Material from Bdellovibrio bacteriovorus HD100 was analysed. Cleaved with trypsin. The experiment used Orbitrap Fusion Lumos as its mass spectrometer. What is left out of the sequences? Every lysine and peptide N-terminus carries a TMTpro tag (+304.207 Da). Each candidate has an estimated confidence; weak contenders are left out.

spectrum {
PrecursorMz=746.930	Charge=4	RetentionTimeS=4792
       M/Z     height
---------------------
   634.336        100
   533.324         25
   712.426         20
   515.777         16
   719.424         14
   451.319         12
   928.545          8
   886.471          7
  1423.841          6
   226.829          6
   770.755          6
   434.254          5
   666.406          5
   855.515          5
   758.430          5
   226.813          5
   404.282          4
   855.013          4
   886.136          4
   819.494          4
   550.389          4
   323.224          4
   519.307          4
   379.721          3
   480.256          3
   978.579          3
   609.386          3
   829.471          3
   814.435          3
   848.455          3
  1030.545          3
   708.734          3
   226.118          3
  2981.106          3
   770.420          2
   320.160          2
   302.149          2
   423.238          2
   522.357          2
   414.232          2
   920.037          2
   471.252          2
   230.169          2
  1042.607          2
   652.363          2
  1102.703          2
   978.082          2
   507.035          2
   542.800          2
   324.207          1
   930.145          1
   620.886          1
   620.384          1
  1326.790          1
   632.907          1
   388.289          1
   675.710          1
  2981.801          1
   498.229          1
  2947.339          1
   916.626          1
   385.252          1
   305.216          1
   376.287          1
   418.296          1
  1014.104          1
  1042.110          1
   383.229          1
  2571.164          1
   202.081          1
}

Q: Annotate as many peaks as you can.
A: 385.252 (y(3)+ +PLR); 916.626 (y(5)+ +VK); 1102.703 (y(6)+ +W); 620.384 (y(7)++ +H); 1326.790 (y(8)+ +S); 1423.841 (y(9)+ +P); 712.426 (y(9)++); 819.494 (y(11)++ +TI); 855.013 (y(12)++ +A); 928.545 (y(13)++ +F); 978.082 (y(14)++ +V); 434.254 (b(1)+ +E); 533.324 (b(2)+ +V); 758.430 (b(4)+ +PQ); 1030.545 (b(7)+ +SNA); 920.037 (y(13)-NH3++); 302.149 (int(FAT-H2O)); 320.160 (int(FAT)); 383.229 (int(ATIP)); 498.229 (int(PQSNA)); 855.515 (int(HWVK)); 305.216 (whole tag); 620.886 (y(7)++ isotope); 978.579 (y(14)++ isotope)

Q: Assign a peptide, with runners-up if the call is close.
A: EVPQSNAVFATIPSHWVKPLR
Estimated probability: 0.99

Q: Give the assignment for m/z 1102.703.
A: The signal at m/z 1102.703 corresponds to y(6)+, namely the last 6 residues (WVKPLR), charge 1+.

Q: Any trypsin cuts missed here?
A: No, none.

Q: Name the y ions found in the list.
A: y3, y5, y6, y7, y8, y9, y11, y12, y13 and y14.

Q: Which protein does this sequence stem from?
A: Low specificity L-threonine aldolase protein (lta, Q6MM36), residues 281 to 301.